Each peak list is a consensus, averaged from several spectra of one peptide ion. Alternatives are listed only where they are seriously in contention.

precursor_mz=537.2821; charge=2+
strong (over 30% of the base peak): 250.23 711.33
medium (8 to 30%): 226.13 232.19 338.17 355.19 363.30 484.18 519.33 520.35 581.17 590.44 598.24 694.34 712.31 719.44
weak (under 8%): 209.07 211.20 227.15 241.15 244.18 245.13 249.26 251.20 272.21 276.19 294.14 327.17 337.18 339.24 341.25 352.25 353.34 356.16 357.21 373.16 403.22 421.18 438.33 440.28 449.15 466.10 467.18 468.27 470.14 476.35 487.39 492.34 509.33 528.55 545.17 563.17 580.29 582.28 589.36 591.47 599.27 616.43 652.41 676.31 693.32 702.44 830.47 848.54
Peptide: Q(-17.03)NEENLL(+6.02)PK
P(correct): 99%
Other candidates: none
Modifications: cyclisation to pyroglutamate on Q1 and a heavy SILAC label on L7
Matched intensity: 46%
Cleavages seen: 6 of 8
Protein match: Uronate isomerase (uxaC, P0A8G3)
Location: 337-345
Organism: Escherichia coli
Explained peaks: 244.18 (y_2) | 363.30 (y_3) | 476.35 (y_4) | 590.44 (y_5) | 719.44 (y_6) | 848.54 (y_7) | 226.13 (b_2) | 355.19 (b_3) | 484.18 (b_4) | 598.24 (b_5) | 711.33 (b_6) | 702.44 (y_6-NH3) | 209.07 (b_2-NH3) | 337.18 (b_3-H2O) | 338.17 (b_3-NH3) | 466.10 (b_4-H2O) | 580.29 (b_5-H2O) | 581.17 (b_5-NH3) | 693.32 (b_6-H2O) | 694.34 (b_6-NH3) | 327.17 (a_3) | 356.16 (b_3 M+1) | 582.28 (b_5-NH3 M+1) | 591.47 (y_5 M+1) | 599.27 (b_5 M+1) | 712.31 (b_6 M+1)

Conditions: Sample: Escherichia coli. Ion dissociation was performed by HCD. Expect fragment mass errors of up to 0.5 m/z.